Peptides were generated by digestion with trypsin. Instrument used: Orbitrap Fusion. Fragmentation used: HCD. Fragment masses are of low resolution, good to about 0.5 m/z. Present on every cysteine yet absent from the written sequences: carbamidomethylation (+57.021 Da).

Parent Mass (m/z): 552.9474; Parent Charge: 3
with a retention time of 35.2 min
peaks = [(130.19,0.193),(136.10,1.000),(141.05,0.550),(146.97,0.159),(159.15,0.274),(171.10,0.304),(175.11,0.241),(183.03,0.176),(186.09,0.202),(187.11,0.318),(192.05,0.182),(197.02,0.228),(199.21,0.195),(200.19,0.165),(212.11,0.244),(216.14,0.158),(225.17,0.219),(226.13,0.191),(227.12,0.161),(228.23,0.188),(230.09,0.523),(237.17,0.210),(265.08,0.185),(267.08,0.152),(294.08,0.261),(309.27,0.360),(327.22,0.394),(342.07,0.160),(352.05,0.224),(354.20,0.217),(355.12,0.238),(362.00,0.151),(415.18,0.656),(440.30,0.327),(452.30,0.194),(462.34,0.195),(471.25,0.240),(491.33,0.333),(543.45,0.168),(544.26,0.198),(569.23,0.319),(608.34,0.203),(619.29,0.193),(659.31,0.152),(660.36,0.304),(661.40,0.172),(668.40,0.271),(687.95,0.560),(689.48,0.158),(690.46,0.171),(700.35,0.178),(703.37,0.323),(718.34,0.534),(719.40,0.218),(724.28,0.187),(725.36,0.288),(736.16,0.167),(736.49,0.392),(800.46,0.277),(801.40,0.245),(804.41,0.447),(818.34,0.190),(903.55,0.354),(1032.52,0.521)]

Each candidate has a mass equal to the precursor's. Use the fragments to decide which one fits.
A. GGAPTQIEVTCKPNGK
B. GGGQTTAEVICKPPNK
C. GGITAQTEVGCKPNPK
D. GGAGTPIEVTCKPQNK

Best fit: A
Matched b and y ions stand at 14 for A, 4 for B, 3 for C and 5 for D.

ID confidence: secure
Labelled peaks: 186.09 (b(3)), 187.11 (y(2)-NH3), 265.08 (b(4)-H2O), 415.18 (y(4)), 452.30 (y(8)++), 491.33 (y(13)+++), 543.45 (y(5)), 608.34 (b(7)-NH3), 687.95 (y(12)++), 703.37 (y(6)), 718.34 (b(14)-H2O++), 736.49 (y(13)++), 800.46 (y(15)++), 804.41 (y(7)), 903.55 (y(8)), 1032.52 (y(9))